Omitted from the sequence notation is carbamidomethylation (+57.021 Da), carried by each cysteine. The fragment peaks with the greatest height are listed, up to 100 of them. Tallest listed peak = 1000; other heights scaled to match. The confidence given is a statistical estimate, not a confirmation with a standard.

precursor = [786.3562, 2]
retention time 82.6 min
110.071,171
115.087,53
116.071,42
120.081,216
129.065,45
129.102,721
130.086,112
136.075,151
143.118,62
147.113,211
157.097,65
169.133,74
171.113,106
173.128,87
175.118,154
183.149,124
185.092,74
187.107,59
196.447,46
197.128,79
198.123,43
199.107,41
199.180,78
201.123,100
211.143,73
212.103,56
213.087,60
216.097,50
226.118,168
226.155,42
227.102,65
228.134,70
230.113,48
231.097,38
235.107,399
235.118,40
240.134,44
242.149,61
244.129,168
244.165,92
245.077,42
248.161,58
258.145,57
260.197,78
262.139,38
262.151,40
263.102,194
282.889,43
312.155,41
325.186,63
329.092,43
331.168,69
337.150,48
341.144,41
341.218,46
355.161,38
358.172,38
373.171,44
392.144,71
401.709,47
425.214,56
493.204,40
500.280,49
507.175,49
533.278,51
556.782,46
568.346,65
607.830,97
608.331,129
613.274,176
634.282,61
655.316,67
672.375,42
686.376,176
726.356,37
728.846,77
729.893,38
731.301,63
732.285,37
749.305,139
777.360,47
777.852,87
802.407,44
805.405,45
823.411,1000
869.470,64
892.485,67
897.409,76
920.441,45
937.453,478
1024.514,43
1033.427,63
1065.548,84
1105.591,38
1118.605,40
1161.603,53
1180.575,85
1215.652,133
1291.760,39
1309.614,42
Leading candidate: DFEDKNPLGMYSR - very likely, 90%
Modifications: none
Chemical formula: C68H102N18O23S
Monoisotopic mass: 1570.7086 Da
Backbone bonds with an ion: 11 of 12
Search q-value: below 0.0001
Protein match: Arachidonate lipoxygenase 3 (A0A671X3Q8)
Position in protein: 114-126
Species: Sparus aurata
Order taken from the database: G9-M10
Fragment annotation:
120.081 imm F
136.075 imm Y
143.118 int. LG-CO
171.113 int. LG
175.118 y1
183.149 int. PL-CO
211.143 int. PL
212.103 int. NP
235.107 a2
244.129 int. DK
245.077 int. ED
262.151 y2
263.102 b2
325.186 int. NPL
355.161 int. EDK-H2O
358.172 int. DKN
373.171 int. EDK
392.144 b3
425.214 y3
507.175 b4
533.278 y9^2+
613.274 y5
655.316 y11^2+
726.356 y6
728.846 y12^2+
731.301 b6-H2O
732.285 b6-NH3
749.305 b6
777.360 precursor-H2O^2+
777.852 precursor-NH3^2+
805.405 y7-H2O
823.411 y7
937.453 y8
1065.548 y9
1180.575 y10
1309.614 y11

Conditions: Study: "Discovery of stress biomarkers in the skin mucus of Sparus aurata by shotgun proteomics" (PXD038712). The biological source of the sample is Sparus aurata. The sample: material: skin mucus; treatment: hypoxia. For digestion, trypsin was used. The mass spectrometer was Q Exactive.